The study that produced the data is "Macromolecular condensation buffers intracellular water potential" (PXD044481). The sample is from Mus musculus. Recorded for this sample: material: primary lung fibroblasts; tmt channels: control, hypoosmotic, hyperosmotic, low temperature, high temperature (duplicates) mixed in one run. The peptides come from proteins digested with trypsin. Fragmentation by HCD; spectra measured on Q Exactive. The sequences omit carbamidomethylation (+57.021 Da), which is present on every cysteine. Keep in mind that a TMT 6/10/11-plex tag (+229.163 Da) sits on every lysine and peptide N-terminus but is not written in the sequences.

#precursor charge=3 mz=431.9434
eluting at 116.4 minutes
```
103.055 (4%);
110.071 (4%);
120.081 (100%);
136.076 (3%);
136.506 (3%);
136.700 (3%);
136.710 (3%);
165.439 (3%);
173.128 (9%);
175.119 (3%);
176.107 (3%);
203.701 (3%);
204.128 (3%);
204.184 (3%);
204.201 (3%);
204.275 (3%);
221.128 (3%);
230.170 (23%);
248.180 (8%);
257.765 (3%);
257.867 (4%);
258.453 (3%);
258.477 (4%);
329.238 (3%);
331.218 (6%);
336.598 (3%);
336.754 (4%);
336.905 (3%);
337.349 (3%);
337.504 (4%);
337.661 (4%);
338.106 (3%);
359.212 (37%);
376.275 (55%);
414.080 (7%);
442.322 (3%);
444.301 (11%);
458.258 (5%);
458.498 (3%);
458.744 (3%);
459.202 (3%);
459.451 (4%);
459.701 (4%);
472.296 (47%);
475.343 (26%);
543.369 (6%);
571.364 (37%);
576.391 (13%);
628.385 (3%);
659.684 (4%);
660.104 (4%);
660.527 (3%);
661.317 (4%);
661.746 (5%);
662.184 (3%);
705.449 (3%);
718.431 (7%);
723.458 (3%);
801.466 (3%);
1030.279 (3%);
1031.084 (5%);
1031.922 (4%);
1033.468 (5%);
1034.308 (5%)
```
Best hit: EIVFTVK
P(correct): 98%
PTMs: only the fixed ones | Matched intensity: 68% | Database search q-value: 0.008 | Species: Mus musculus | Observed mass: 1292.808 Da | Order taken from the database: none
Identified fragments:
```
103.055 (4%) ?;
110.071 (4%) ?;
120.081 (100%) immonium F;
136.076 (3%) ?;
136.506 (3%) ?;
136.700 (3%) ?;
136.710 (3%) ?;
165.439 (3%) ?;
173.128 (9%) ?;
175.119 (3%) ?;
176.107 (3%) ?;
203.701 (3%) ?;
204.128 (3%) ?;
204.184 (3%) ?;
204.201 (3%) ?;
204.275 (3%) ?;
221.128 (3%) ?;
230.170 (23%) tag ion;
248.180 (8%) ?;
257.765 (3%) ?;
257.867 (4%) ?;
258.453 (3%) ?;
258.477 (4%) ?;
329.238 (3%) ?;
331.218 (6%) a(1);
336.598 (3%) ?;
336.754 (4%) ?;
336.905 (3%) ?;
337.349 (3%) ?;
337.504 (4%) ?;
337.661 (4%) ?;
338.106 (3%) ?;
359.212 (37%) b(1);
376.275 (55%) y(1);
414.080 (7%) ?;
442.322 (3%) ?;
444.301 (11%) a(2);
458.258 (5%) ?;
458.498 (3%) ?;
458.744 (3%) ?;
459.202 (3%) ?;
459.451 (4%) ?;
459.701 (4%) ?;
472.296 (47%) b(2);
475.343 (26%) y(2);
543.369 (6%) a(3);
571.364 (37%) b(3);
576.391 (13%) y(3);
628.385 (3%) ?;
659.684 (4%) ?;
660.104 (4%) ?;
660.527 (3%) ?;
661.317 (4%) ?;
661.746 (5%) ?;
662.184 (3%) ?;
705.449 (3%) y(4)-H2O;
718.431 (7%) b(4);
723.458 (3%) y(4);
801.466 (3%) b(5)-H2O;
1030.279 (3%) ?;
1031.084 (5%) ?;
1031.922 (4%) ?;
1033.468 (5%) ?;
1034.308 (5%) ?
```